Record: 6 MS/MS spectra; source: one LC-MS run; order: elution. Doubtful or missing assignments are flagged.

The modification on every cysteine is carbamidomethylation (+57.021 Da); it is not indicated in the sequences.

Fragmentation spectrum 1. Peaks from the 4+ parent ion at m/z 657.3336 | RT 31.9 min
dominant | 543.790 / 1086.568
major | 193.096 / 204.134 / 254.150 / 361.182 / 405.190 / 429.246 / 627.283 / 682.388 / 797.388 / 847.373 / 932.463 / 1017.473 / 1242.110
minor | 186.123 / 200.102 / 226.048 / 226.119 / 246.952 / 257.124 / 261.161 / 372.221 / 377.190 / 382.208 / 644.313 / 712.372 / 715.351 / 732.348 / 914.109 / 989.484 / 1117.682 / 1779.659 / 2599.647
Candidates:
#1 GERGYP[Oxidation]GNIGPVGAAGAP[Oxidation]GPHGPVGPAGK (0.20)
#2 GERGYP[Oxidation]GNIGPVGAAGAPGP[Oxidation]HGPVGPAGK (0.15)
Assignments, assuming the first:
y2-H2O	186.123
int(GAA)	200.102
y2	204.134
int(GPA)	226.119
int(GPV)	254.150
int(GAAG)	257.124
y4	372.221
int(RGY)	377.190
int(NIGP)	382.208
int(P[Oxidation]GPH)	405.190
y5	429.246
y12(2+)	543.790
y8	682.388
b8	847.373
a10	989.484
b10	1017.473
y12	1086.568

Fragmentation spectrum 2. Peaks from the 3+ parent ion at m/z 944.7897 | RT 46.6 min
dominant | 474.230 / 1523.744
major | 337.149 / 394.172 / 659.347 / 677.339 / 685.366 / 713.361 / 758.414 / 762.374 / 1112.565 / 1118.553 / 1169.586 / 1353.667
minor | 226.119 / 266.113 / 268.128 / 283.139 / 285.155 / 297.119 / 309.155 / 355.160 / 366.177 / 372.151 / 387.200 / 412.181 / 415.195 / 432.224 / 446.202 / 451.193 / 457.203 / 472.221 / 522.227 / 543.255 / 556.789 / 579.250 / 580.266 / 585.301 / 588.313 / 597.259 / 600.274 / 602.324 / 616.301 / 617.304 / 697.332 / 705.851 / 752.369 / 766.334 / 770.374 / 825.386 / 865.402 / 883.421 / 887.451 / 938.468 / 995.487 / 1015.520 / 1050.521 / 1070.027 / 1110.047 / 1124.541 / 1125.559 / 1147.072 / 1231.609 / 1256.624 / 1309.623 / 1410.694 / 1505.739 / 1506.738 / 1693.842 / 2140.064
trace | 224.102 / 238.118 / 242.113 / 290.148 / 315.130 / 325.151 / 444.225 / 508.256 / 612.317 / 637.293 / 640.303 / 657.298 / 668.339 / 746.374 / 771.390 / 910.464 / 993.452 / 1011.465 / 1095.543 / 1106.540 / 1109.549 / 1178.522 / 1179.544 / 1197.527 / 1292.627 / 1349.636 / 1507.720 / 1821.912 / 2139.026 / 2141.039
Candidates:
#1 M[Oxidation]SAGQALDHPWVITMAAGSSM[Oxidation]KNLQR (0.15)
#2 M[Oxidation]SAGQALDHPWVITM[Oxidation]AAGSSMKNLQR (0.10)
#3 MSAGQALDHP[Oxidation]WVITMAAGSSM[Oxidation]KNLQR (0.05)
Assignments, assuming the first:
b3-CH4SO	242.113
int(LDH)	366.177
b11-NH3(2+)	597.259
y13-NH3(2+)	697.332
y13(2+)	705.851
b14(2+)	762.374
y12-NH3	1292.627
y13	1410.694
b14-H2O	1505.739
b14-H2O M+1	1506.738
b14-H2O M+2	1507.720
b14	1523.744
y19-H2O	2140.064
y19-NH3	2141.039

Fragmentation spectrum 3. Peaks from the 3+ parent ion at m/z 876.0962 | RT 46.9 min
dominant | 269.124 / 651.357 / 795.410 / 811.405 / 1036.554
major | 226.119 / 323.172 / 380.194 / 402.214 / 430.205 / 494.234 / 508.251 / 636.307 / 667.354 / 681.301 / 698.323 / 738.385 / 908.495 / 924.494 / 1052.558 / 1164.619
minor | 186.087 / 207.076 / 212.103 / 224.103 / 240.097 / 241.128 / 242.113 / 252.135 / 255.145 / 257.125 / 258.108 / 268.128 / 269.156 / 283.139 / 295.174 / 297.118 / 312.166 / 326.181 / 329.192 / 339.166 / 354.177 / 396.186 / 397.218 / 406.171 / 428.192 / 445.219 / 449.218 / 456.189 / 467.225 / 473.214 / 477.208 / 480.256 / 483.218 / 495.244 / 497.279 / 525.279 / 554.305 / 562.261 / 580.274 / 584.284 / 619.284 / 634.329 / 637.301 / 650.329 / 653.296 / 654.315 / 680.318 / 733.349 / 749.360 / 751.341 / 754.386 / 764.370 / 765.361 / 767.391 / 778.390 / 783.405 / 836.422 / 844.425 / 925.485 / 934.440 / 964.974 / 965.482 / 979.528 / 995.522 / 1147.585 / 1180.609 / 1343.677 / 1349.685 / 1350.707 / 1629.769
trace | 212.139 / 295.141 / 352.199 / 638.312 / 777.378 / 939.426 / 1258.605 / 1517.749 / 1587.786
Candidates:
#1 GFPGNPGAPGSP[Oxidation]GPAGQQGAIGSPGPAGPR (0.40)
#2 GFPGNPGAPGSPGP[Oxidation]AGQQGAIGSPGPAGPR (0.15)
#3 GFPGNPGAP[Oxidation]GSPGPAGQQGAIGSPGPAGPR (0.10)
Assignments, assuming the first:
int(GQ)	186.087
int(NP)	212.103
int(PGS-H2O)	224.103
int(PGA)	226.119
int(GSP[Oxidation]-H2O)	240.097
int(PGS)	242.113
int(PGP)	252.135
y2-NH3	255.145
int(QQ)	257.125
int(GSP[Oxidation])	258.108
int(P[Oxidation]GP)	268.128
int(PGN)	269.124
int(GAPG)	283.139
y3-NH3	312.166
int(PGAP)	323.172
y7(2+)	326.181
y3	329.192
int(P[Oxidation]GPA)	339.166
int(PAGQ)	354.177
int(PGAPG)	380.194
int(P[Oxidation]GPAG)	396.186
a5	445.219
b5-NH3	456.189
int(PGAPGS)	467.225
b5	473.214
y5-NH3	480.256
int(PGNPGA)	494.234
int(PGNPGA) M+1	495.244
y5	497.279
y6	554.305
y7-NH3	634.329
y14-NH3(2+)	638.312
y7	651.357
b8-H2O	680.318
b8-NH3	681.301
b8	698.323
y8	738.385
b9-H2O	777.378
y9-NH3	778.390
y19(2+)	844.425
y10	908.495
b11	939.426
y22(2+)	964.974
y22(2+) M+1	965.482
y11	979.528
y12	1036.554
y13-NH3	1147.585
y13	1164.619
y15	1349.685
y15 M+1	1350.707
y17	1517.749

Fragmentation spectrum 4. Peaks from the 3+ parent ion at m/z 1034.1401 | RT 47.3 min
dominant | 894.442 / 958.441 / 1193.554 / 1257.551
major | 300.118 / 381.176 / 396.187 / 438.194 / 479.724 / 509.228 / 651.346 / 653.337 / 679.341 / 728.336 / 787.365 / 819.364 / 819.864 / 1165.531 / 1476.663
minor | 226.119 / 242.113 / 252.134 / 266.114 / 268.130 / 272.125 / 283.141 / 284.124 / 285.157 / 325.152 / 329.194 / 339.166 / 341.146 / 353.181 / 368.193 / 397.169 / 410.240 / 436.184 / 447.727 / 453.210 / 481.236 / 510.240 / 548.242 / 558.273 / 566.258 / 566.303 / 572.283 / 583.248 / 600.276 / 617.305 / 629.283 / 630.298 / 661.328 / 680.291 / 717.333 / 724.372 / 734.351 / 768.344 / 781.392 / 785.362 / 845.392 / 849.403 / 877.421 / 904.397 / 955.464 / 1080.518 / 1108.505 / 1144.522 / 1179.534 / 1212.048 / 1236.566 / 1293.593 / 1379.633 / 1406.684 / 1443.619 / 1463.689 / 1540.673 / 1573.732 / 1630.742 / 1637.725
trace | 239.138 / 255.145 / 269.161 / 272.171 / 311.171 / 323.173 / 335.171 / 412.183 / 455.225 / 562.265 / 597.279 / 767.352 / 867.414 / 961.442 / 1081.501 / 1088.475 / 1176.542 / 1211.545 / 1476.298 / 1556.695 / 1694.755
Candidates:
#1 GLP[Oxidation]GPP[Oxidation]GAP[Oxidation]GPQGFQGPPGEP[Oxidation]GEP[Oxidation]GASGP[Oxidation]MGPR (0.30)
Assignments:
int(P[Oxidation]GA)	242.113
int(GPP)	252.134
y2-NH3	255.145
int(PGE-H2O)	266.114
int(P[Oxidation]GP)	268.130
y2	272.171
int(GPQ)	283.141
int(PGE)	284.124
int(GEP[Oxidation])	300.118
b4-H2O	323.173
int(GPP[Oxidation]G)	325.152
y3	329.194
int(PP[Oxidation]GA)	339.166
int(P[Oxidation]GPP[Oxidation])	381.176
int(P[Oxidation]GPQ)	396.187
int(PGEP[Oxidation])	397.169
int(P[Oxidation]GAP[Oxidation]G)	412.183
int(P[Oxidation]GPP[Oxidation]G)	438.194
int(P[Oxidation]GPQG)	453.210
y10(2+)	479.724
int(P[Oxidation]GPP[Oxidation]GA)	509.228
int(P[Oxidation]GPP[Oxidation]GA) M+1	510.240
int(PQGFQ)	558.273
int(P[Oxidation]GPQGF)	600.276
y13(2+)	629.283
y6	630.298
a8	651.346
b8-H2O	661.328
b8	679.341
y7	717.333
y17(2+)	819.364
y17(2+) M+1	819.864
y9	845.392
b10	849.403
y10	958.441
y12	1144.522
y25(2+)	1211.545
y25(2+) M+1	1212.048
y13	1257.551
b15	1406.684
y15	1443.619
b16	1463.689
y16	1540.673
y17	1637.725
y18	1694.755

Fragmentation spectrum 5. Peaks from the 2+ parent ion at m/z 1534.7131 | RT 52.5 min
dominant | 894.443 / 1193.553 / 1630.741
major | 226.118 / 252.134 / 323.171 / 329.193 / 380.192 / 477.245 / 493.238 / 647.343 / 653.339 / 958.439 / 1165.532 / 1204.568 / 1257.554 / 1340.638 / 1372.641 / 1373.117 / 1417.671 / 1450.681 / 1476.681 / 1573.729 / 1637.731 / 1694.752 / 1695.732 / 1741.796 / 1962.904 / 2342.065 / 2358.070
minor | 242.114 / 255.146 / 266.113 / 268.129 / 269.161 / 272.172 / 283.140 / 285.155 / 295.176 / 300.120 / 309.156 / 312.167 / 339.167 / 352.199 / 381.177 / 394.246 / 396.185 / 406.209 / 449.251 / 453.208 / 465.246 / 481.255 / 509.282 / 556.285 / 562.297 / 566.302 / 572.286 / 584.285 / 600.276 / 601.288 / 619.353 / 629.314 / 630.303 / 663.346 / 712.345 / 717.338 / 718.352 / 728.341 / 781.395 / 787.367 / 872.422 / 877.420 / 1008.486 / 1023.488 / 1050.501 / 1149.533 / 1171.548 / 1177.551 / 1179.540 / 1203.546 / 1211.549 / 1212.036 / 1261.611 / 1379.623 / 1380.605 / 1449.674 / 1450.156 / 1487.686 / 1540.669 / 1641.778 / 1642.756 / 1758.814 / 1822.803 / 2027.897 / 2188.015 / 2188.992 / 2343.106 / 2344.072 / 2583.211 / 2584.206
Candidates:
#1 GLPGPPGAP[Oxidation]GPQGFQGPPGEP[Oxidation]GEP[Oxidation]GASGPM[Oxidation]GPR (0.15)
#2 GLPGPPGAP[Oxidation]GPQGFQGPPGEP[Oxidation]GEP[Oxidation]GASGP[Oxidation]MGPR (0.10)
#3 GLP[Oxidation]GPPGAPGPQGFQGPPGEP[Oxidation]GEP[Oxidation]GASGPM[Oxidation]GPR (0.05)
Assignments, assuming the first:
y2-NH3	255.146
y2	272.172
y3-NH3	312.167
y3	329.193
y5-CH4SO	509.282
y6-CH4SO	566.302
a8	619.353
y6	630.303
b8	647.343
y7-CH4SO	653.339
y7	717.338
y9-CH4SO	781.395
y10-CH4SO	894.443
y10	958.439
y11-CH4SO	1023.488
y25-CH4SO(2+)	1179.540
y13-CH4SO	1193.553
y25(2+)	1211.549
y25(2+) M+1	1212.036
y13	1257.554
y29-CH4SO(2+)	1340.638
y29(2+)	1372.641
y15-CH4SO	1379.623
y15-CH4SO M+1	1380.605
y31-CH4SO(2+)	1417.671
y31(2+)	1449.674
y31(2+) M+1	1450.156
y31(2+) M+2	1450.681
y16-CH4SO	1476.681
y16	1540.669
y17-CH4SO	1573.729
y18-CH4SO	1630.741
y17	1637.731
y18	1694.752
y18 M+1	1695.732
y19-CH4SO	1758.814
y19	1822.803
y21-CH4SO	1962.904
y23-CH4SO	2188.015
y23-CH4SO M+1	2188.992
y25-CH4SO	2358.070
y28-CH4SO	2583.211
y28-CH4SO M+1	2584.206

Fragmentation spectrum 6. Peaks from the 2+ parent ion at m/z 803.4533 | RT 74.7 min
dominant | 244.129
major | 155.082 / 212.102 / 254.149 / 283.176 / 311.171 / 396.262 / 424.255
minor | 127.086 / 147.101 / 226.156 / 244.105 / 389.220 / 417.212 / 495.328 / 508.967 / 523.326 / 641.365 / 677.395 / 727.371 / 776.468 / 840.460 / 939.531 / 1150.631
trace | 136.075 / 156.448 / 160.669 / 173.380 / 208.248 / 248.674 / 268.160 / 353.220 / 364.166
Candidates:
#1 VPGVGLPGVYPGGVLPGA (0.90)
Molecular formula: C76H120N18O20 | Theoretical neutral mass: 1604.8926 Da | Explained intensity: 63% | Backbone bonds with an ion: 8 of 17 | From protein: Elastin (ELN, P15502) | Cleavage: one end was not made by the enzyme
Assignments:
immonium Y	136.075
int(PGG)	212.102
a3	226.156
y3	244.129
b3	254.149
int(PGVG)	311.171
b4	353.220
int(PGVY)	417.212
int(PGVGL)	424.255
a6	495.328
b6	523.326
b8	677.395
b9	776.468
b10	939.531
b13	1150.631

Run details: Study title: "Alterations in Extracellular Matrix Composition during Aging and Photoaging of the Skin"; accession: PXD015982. Sample source (organism): Homo sapiens. Sample conditions: material: skin, inner arm (sun-protected); extract: insoluble ECM fraction (CNBr digest). Proteins were subjected to digestion with trypsin. Spectra were acquired by HCD fragmentation; the instrument was LTQ Orbitrap Velos.